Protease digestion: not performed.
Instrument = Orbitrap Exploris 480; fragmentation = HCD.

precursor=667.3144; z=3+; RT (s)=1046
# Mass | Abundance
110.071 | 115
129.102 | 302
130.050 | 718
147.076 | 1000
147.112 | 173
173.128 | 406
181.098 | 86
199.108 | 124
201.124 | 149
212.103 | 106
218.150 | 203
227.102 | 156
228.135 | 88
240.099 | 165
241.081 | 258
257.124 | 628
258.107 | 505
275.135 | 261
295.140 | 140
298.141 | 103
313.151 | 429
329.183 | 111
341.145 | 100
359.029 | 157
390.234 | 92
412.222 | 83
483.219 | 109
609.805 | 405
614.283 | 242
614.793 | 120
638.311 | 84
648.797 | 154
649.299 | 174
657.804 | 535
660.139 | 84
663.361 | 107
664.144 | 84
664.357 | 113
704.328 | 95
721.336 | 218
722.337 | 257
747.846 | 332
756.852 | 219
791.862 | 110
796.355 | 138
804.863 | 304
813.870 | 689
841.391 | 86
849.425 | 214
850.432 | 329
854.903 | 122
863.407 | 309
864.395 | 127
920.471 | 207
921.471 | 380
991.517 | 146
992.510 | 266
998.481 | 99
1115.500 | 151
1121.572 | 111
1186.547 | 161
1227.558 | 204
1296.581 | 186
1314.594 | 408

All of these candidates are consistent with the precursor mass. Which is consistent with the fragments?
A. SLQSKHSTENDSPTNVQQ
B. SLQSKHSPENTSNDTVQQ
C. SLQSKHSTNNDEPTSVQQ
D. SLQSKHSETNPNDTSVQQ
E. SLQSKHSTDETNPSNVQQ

A, i.e. SLQSKHSTENDSPTNVQQ.

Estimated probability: 99%
Annotated peaks:
147.076  y1 +Q
275.135  y2 +Q
201.124  b2 +SL
329.183  b3 +Q
998.481  b9
1227.558  b11 +ND
614.283  b11²⁺
1314.594  b12 +S
657.804  b12²⁺
756.852  b14²⁺ +PT
813.870  b15²⁺ +N
863.407  b16²⁺ +V
130.050  y1-NH3
257.124  y2-H2O
258.107  y2-NH3
663.361  b6-H2O
1296.581  b12-H2O
648.797  b12-H2O²⁺
747.846  b14-H2O²⁺
804.863  b15-H2O²⁺
173.128  a2
181.098  internal-PT-H2O
199.108  internal-PT
228.135  internal-VQ
295.140  internal-PTN-H2O
313.151  internal-PTN
412.222  internal-PTNV
110.071  Imm-H
649.299  b12-H2O²⁺ isotope
Probably mixed in: GGPEAAKSDETAAK [z=2] - y1 147.112, b3 212.103, y2 218.150, b4 341.145, y4 390.234, b6 483.219, y7 721.336, y9 920.471